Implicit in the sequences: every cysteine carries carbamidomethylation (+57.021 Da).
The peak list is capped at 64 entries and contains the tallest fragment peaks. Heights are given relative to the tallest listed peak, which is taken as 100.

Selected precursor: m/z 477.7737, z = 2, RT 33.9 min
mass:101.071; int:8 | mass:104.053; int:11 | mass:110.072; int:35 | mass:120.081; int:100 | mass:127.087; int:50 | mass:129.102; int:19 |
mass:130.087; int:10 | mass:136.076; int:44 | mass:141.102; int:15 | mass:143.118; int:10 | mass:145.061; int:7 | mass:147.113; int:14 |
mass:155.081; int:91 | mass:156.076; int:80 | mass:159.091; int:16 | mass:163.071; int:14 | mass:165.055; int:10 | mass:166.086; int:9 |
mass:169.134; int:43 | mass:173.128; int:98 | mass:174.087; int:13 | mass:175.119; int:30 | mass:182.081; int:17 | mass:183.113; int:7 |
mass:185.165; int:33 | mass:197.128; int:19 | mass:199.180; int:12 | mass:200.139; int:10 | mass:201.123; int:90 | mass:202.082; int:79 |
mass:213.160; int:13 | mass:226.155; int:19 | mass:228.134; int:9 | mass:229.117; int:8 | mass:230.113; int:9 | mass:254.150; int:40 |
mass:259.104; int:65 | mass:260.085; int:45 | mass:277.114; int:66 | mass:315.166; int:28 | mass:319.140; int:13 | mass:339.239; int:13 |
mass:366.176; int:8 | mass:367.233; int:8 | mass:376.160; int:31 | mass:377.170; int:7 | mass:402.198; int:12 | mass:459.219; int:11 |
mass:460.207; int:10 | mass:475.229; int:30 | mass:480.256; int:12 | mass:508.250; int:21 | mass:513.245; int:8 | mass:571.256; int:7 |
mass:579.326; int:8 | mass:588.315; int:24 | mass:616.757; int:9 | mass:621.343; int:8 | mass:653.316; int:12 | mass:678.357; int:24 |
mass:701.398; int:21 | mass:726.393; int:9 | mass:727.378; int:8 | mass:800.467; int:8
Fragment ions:
155.081,b2
156.076,y1
127.087,a2
136.076,Y immonium
254.150,b3
110.072,H immonium
376.160,y3
475.229,y4
588.315,y5
701.398,y6
226.155,a3
319.140,y2
339.239,a4
367.233,b4
800.467,y7
Peptide candidates:
* GPVLLVGYH (almost certain)
Modified residues: none; Formula: C46H71N11O11; Calculated monoisotopic mass: 953.5335 Da; Precursor mass error: -0.6 ppm; Share of listed intensity explained: 31%; Bonds covered: 7 of 8; Organism: Arabidopsis thaliana; Observed mass: 953.533 Da

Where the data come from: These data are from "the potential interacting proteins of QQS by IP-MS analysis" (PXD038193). The material is from Arabidopsis thaliana. Conditions of this sample: material: anthers; time: flower stage 12-15; genotype: wild type; extract: anti-FLAG immunoprecipitation. The peptides come from proteins digested with trypsin. The mass spectrometer used was LTQ, with HCD as the fragmentation method.